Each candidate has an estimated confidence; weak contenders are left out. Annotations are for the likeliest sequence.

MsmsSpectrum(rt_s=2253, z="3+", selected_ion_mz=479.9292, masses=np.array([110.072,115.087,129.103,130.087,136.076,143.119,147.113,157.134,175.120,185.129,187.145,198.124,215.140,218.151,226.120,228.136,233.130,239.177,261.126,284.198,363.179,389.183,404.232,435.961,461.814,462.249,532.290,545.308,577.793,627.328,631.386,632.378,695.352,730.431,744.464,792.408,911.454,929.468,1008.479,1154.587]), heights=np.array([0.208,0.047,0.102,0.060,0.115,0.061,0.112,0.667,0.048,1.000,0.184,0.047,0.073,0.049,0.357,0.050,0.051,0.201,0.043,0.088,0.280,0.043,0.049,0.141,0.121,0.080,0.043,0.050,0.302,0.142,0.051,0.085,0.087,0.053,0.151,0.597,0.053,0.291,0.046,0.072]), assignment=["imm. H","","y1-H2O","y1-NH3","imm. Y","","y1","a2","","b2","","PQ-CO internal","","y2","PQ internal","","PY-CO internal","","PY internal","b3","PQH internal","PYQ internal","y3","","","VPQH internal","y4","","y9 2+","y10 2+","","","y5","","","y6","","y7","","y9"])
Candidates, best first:
1. LAVPQHPYQWAK (0.99)
Modified residues: none; Calculated mass: 1436.7565 Da; Mass error: +6.5 ppm; Explained intensity: 78%; Measured neutral mass: 1436.766 Da

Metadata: The sample comes from Homo sapiens. These are HCD spectra.